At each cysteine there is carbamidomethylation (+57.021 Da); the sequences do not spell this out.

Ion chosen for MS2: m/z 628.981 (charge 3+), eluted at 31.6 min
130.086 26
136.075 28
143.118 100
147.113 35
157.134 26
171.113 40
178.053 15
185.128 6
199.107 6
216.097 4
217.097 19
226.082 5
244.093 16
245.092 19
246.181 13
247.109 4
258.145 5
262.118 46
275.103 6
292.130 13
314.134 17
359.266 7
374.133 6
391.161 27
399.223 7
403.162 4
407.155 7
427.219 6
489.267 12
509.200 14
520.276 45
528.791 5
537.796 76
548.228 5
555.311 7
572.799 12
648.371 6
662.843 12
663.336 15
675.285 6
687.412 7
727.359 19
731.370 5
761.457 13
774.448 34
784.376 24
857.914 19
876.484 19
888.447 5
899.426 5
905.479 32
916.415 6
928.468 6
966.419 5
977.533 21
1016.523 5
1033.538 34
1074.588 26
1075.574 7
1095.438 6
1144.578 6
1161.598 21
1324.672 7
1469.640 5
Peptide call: AVFNEYQQMSGRDIVK
Conf.: 99%
Competing matches: nothing close
Calculated mass: 1883.9200 Da; Backbone bonds with an ion: 12 of 15; Measured neutral mass: 1883.921 Da; Residues whose order the peaks leave open: A1-V2, G11-D13
Marked peaks: 143.118 -> a2; 262.118 -> int. FN; 171.113 -> b2; 147.113 -> y1; 774.448 -> y7; 1033.538 -> y9; 905.479 -> y8; 136.075 -> Y immonium; 391.161 -> int. FNE; 130.086 -> y1-NH3; 784.376 -> y13 2+; 1161.598 -> y10; 727.359 -> y12 2+; 857.914 -> y14 2+; 244.093 -> int. NE; 246.181 -> y2; 292.130 -> int. YQ; 662.843 -> y11 2+; 572.799 -> y10-NH3 2+; 687.412 -> y6; 407.155 -> int. NEY; 359.266 -> y3; 1324.672 -> y11; 1144.578 -> y10-NH3; 226.082 -> int. NE-H2O; 1016.523 -> y9-NH3; 216.097 -> int. NE-CO

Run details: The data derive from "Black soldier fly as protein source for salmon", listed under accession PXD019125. The specimen is from Salmo salar. Cleavage enzyme: trypsin. Instrument and fragmentation method: Q Exactive, HCD.